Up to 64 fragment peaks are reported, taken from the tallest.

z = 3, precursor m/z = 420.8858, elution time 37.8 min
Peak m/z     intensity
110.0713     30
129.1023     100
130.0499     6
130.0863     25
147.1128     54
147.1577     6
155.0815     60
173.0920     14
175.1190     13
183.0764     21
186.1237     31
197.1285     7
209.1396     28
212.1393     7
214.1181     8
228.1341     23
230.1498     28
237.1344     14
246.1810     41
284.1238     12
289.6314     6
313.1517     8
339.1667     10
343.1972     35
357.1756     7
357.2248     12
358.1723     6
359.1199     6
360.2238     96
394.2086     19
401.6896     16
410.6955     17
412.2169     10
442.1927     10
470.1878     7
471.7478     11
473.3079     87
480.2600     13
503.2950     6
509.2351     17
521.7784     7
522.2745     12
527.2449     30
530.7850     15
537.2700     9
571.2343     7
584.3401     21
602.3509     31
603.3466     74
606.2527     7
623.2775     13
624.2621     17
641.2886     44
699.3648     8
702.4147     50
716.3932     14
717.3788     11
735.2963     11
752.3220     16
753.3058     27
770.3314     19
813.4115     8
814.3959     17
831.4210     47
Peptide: EATKDNELNVK
Certainty: 0.99
Modified residues: none
Share of listed intensity explained: 64%
Bonds covered: 9 of 10
Taxon: Saccharomyces cerevisiae
Precursor neutral mass: 1259.636 Da
Order taken from the database: E1-A2
Labelled peaks: y1-H2O = 129.1023, y3 = 360.2238, y4 = 473.3079, y1 = 147.1128, y7 = 831.4210, b6-H2O = 641.2886, y2 = 246.1810, y3-NH3 = 343.1972, internal-NV-CO = 186.1237, y5 = 602.3509, b5-H2O = 527.2449, internal-TK = 230.1498, y1-NH3 = 130.0863, internal-LN = 228.1341, b2-H2O = 183.0764, y5-H2O = 584.3401, b7-H2O = 770.3314, y7-NH3 = 814.3959, y9^2 = 530.7850, a2 = 173.0920, y6 = 716.3932, y8^2 = 480.2600, y9-NH3^2 = 522.2745, b3-H2O = 284.1238, y8-NH3^2 = 471.7478, b4-H2O = 412.2169, internal-NEL-H2O = 339.1667, y7-H2O = 813.4115, internal-NV = 214.1181, y6-NH3 = 699.3648, internal-NEL = 357.1756, internal-TK-H2O = 212.1393, y9-H2O^2 = 521.7784, internal-KDN = 358.1723, internal-DNE = 359.1199

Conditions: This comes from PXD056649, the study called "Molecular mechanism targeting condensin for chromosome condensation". The sample derives from Saccharomyces cerevisiae. Sample details: material: recombinant full-length Sgo1 with condensin holo-complex; treatment: BS3 crosslinking; extract: gel band, GluC then trypsin digest. Protease for the digest: trypsin. Which instrument? Orbitrap Fusion Lumos.